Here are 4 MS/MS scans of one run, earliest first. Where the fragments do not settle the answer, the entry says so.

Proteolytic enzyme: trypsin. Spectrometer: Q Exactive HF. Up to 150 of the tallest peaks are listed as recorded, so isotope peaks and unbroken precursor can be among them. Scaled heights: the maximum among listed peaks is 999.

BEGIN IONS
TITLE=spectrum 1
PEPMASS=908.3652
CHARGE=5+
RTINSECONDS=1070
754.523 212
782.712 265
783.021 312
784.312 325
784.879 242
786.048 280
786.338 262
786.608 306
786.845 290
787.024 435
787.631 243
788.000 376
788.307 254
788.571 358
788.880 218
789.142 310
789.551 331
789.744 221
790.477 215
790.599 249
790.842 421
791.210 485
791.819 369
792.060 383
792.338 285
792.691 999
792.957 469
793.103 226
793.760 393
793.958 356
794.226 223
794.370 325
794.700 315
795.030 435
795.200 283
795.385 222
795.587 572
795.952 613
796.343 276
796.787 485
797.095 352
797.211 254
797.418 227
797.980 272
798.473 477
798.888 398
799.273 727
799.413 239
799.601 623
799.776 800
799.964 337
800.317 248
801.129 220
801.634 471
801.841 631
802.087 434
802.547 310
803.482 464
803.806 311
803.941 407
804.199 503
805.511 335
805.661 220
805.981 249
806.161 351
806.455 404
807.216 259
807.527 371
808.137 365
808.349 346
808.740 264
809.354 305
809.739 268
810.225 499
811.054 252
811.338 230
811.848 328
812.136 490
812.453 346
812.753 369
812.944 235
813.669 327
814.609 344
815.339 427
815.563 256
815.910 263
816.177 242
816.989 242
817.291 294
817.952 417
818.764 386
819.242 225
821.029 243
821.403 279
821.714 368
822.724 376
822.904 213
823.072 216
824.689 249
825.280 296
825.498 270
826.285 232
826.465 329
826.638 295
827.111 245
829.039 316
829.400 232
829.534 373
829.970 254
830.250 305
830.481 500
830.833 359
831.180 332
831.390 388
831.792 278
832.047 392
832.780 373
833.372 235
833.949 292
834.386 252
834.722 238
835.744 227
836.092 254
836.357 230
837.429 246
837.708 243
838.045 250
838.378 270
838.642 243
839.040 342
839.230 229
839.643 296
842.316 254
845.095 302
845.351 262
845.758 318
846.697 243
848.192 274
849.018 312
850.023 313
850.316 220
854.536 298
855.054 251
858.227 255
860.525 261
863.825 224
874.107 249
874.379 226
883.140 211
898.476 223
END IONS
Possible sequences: unidentified
Precursor neutral mass: 4536.790 Da

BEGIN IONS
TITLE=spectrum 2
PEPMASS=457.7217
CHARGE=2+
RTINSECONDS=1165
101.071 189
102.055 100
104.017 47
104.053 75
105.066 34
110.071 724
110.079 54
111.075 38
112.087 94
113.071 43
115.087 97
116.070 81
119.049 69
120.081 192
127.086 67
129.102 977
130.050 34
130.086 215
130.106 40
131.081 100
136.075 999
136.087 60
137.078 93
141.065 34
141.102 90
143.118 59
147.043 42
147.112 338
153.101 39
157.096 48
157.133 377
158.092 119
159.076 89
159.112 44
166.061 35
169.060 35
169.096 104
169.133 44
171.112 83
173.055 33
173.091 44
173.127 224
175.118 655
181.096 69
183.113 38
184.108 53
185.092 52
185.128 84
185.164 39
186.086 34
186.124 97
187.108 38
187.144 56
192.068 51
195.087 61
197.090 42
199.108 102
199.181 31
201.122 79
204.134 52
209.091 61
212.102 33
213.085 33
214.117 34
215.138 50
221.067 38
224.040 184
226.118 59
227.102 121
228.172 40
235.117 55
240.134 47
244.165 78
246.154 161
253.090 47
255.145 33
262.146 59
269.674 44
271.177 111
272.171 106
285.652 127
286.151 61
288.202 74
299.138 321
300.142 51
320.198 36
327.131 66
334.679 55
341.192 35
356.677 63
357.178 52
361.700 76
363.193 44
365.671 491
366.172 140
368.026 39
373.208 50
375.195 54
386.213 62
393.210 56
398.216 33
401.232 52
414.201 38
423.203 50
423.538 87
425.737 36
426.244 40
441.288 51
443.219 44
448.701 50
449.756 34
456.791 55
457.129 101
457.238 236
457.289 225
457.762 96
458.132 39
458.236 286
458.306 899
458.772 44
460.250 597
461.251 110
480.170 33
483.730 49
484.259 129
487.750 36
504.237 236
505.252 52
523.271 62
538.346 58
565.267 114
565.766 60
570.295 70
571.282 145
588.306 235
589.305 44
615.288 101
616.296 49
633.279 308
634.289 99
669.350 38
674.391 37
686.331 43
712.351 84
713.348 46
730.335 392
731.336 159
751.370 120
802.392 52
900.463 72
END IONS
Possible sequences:
- YYQPTSR (0.95)
Intensity explained: 24%; Precursor neutral mass: 913.429 Da
Assignments:
- 175.118: y1
- 262.146: y2
- 363.193: y3
- 460.250: y4
- 588.306: y5
- 751.370: y6
- 327.131: b2
- 158.092: y1-NH3
- 443.219: y4-NH3
- 570.295: y5-H2O
- 571.282: y5-NH3
- 285.652: y5-H2O^2+
- 299.138: a2
- 101.071: Q immonium
- 112.087: R-NH3 immonium
- 136.075: Y immonium
- 137.078: Y immonium isotope
- 286.151: y5-H2O^2+ isotope
- 300.142: a2 isotope
- 461.251: y4 isotope
- 589.305: y5 isotope

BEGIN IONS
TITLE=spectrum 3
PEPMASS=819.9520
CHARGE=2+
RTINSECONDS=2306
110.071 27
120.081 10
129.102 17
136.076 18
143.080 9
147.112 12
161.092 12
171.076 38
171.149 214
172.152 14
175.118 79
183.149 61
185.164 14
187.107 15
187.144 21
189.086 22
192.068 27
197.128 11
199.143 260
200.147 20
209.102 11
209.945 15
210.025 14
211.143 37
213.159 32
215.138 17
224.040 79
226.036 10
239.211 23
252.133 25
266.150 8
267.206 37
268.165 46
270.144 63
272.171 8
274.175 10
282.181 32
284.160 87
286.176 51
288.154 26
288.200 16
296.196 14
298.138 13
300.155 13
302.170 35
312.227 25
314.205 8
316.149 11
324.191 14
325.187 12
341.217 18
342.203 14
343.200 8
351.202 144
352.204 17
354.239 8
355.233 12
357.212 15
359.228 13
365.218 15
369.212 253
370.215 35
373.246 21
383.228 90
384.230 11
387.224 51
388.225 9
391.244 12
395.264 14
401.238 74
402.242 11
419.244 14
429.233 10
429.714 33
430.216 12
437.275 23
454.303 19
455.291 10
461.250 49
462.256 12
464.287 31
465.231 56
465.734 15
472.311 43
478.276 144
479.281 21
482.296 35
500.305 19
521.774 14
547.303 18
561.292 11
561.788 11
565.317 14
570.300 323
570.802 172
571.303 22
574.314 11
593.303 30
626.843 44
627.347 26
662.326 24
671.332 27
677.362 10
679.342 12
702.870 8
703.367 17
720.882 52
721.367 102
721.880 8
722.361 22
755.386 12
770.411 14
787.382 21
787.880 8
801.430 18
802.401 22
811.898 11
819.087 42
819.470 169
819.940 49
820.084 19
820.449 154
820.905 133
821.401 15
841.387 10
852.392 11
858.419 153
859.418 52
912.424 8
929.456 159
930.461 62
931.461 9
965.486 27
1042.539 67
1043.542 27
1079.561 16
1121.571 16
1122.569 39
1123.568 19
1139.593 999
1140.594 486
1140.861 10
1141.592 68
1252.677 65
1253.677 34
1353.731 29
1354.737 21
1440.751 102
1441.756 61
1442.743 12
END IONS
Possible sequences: no reliable match
Precursor neutral mass: 1637.889 Da

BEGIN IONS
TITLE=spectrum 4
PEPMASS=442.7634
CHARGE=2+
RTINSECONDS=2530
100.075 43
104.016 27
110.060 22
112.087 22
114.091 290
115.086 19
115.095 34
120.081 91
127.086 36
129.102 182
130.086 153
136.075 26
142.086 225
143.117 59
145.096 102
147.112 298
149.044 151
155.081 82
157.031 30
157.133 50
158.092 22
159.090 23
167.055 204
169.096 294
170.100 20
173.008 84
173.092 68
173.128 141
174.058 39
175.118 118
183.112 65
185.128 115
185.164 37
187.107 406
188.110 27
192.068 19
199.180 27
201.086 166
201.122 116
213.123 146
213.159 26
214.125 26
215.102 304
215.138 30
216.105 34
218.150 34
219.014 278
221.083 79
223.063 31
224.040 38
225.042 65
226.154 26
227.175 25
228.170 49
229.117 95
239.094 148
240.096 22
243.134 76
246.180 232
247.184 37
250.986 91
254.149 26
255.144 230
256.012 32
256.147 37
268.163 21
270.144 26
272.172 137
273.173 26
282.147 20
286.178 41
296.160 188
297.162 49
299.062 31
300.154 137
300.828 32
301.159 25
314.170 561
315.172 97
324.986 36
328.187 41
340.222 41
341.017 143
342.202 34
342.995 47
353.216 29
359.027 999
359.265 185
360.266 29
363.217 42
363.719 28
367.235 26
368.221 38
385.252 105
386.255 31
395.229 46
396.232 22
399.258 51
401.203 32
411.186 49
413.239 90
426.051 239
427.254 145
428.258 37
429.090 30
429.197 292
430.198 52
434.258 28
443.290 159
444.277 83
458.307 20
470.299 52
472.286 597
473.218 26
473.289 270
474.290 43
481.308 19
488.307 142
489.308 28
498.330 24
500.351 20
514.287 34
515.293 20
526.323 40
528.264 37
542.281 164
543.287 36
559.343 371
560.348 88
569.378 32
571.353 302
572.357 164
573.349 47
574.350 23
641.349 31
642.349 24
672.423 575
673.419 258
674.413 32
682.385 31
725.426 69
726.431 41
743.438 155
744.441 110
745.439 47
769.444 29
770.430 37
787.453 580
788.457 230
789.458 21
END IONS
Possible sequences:
- IAEVLSPR (0.45)
- IAVELSPR (0.15)
Two adjacent residues could be the other way round.
Precursor neutral mass: 883.512 Da
Assignments (best match):
- 175.118: y1
- 272.172: y2
- 472.286: y4
- 571.353: y5
- 286.178: y5^2+
- 185.128: b2
- 314.170: b3
- 413.239: b4
- 526.323: b5
- 158.092: y1-NH3
- 255.144: y2-NH3
- 682.385: y6-H2O
- 296.160: b3-H2O
- 395.229: b4-H2O
- 157.133: a2
- 498.330: a5
- 112.087: R-NH3 immonium
- 256.147: y2-NH3 isotope
- 273.173: y2 isotope
- 297.162: b3-H2O isotope
- 315.172: b3 isotope
- 396.232: b4-H2O isotope
- 473.289: y4 isotope
- 474.290: y4 2nd isotope
- 572.357: y5 isotope